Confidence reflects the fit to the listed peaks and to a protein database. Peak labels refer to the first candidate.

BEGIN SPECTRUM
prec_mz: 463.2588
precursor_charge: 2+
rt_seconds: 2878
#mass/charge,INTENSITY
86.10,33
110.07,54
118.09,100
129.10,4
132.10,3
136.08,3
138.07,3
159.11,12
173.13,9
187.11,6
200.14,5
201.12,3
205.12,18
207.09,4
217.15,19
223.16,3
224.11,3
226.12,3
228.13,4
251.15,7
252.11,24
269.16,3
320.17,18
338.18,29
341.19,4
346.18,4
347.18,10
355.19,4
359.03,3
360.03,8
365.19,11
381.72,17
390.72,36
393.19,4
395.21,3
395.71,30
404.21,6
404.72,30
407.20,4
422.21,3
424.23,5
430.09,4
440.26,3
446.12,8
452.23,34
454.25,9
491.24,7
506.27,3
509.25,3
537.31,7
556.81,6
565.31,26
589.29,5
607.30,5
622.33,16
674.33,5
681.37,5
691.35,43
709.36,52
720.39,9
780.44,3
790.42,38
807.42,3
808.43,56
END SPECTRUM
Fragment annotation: y_1 (118.09), y_2 (217.15), b_2 (201.12), b_3 (338.18), b_4 (452.23), b_5 (565.31), b_6 (622.33), b_7 (709.36), b_7++ (355.19), b_8 (808.43), b_8++ (404.72), b_3-H2O (320.17), b_7-H2O (691.35), b_7-H2O++ (346.18), b_8-H2O (790.42), b_8-H2O++ (395.71), a_2 (173.13), a_4 (424.23), a_5 (537.31), a_7 (681.37), a_8 (780.44), precursor-H2O++ (454.25), internal-SV-CO (159.11), internal-SV (187.11), internal-NI-CO (200.14), internal-LH-CO (223.16), internal-HN-CO (224.11), internal-NI (228.13), internal-LH (251.15), internal-HN (252.11), internal-LHN (365.19), internal-HNIG (422.21), immonium L/I (86.10), immonium H (110.07)
Possible sequences:
1. SLHNIGSVV (confidence 0.99)
Molecular formula: C40H68N12O13 | Precursor error: +0.2 ppm | Intensity explained: 78% | Bond coverage: 7 of 8 | Protein match: 26S proteasome non-ATPase regulatory subunit 9 (PSMD9, O00233) | Residues the ladder does not order: S1-L2

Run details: The sample was obtained from Homo sapiens. Sample conditions: run type: fraction series; strain: SK-N-MC expressing HLA-A*02:01; material: cells; health: Ewing sarcoma; treatment: interferon gamma; dose: 100 IU/mL; time: 24 h; extract: HLA class I peptides (bb7.2 immunoprecipitation); fraction: 7. Peptides analyzed as is, no protease digest. For these measurements the instrument was Orbitrap Fusion and fragmentation was done by HCD.